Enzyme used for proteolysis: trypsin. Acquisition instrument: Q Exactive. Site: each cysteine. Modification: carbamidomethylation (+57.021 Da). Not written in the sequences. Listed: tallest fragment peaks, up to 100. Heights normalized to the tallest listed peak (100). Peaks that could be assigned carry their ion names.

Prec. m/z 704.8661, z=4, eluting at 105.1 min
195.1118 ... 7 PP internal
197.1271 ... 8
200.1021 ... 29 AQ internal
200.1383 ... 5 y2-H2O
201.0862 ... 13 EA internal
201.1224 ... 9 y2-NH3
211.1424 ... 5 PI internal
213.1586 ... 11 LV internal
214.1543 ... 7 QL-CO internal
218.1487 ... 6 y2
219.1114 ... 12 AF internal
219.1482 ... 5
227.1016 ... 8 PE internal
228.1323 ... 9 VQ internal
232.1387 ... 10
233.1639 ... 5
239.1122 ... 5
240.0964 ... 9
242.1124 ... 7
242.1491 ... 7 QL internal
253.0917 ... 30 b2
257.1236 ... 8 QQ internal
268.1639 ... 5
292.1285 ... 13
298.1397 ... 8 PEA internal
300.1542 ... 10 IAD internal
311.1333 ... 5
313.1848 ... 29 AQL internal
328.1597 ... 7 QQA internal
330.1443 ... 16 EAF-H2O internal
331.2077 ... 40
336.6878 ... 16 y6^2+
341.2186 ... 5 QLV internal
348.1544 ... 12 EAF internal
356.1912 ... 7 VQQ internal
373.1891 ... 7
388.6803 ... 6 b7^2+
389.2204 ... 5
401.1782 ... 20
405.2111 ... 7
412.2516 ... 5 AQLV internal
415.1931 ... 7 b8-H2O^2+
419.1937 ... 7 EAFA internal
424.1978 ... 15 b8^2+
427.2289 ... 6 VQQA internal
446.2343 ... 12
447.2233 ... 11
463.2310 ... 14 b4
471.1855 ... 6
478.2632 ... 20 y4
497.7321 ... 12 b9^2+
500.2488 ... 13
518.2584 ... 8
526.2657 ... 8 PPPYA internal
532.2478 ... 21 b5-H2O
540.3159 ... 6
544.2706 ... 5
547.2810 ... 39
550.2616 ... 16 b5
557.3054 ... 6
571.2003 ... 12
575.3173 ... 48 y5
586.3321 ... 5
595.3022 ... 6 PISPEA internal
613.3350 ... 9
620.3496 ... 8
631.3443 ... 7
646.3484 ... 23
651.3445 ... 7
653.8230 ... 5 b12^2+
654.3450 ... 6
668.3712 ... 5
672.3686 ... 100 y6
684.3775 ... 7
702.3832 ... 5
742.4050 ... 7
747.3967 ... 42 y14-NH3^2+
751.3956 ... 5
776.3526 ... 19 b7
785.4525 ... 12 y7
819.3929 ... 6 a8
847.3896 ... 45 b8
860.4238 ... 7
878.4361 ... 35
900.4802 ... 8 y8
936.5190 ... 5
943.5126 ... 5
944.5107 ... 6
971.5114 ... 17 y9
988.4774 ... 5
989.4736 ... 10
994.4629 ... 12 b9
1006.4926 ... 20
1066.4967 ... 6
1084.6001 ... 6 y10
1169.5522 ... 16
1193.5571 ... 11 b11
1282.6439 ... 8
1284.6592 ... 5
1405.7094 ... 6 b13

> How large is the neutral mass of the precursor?
M = (m/z − 1.00728) × 4 = 2815.435 Da.

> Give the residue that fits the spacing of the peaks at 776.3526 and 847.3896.
The gap amounts to 71.0370; the matching residue is alanine (A) at residue mass 71.0371.

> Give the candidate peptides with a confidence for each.
HDPISPEAFAQLVQQAIADLPPPYAK (confidence 0.99)

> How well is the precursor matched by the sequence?
The theoretical value, m/z 704.8709, yields a relative error of -6.8 ppm.

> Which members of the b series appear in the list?
b2, b4, b5, b7, b8, b9, b11, b12 and b13.

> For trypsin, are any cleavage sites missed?
Count: 0.

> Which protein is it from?
Metallopeptidase family protein (NITMOv2_2262, A0A0K2GCK5), residues 7 to 32.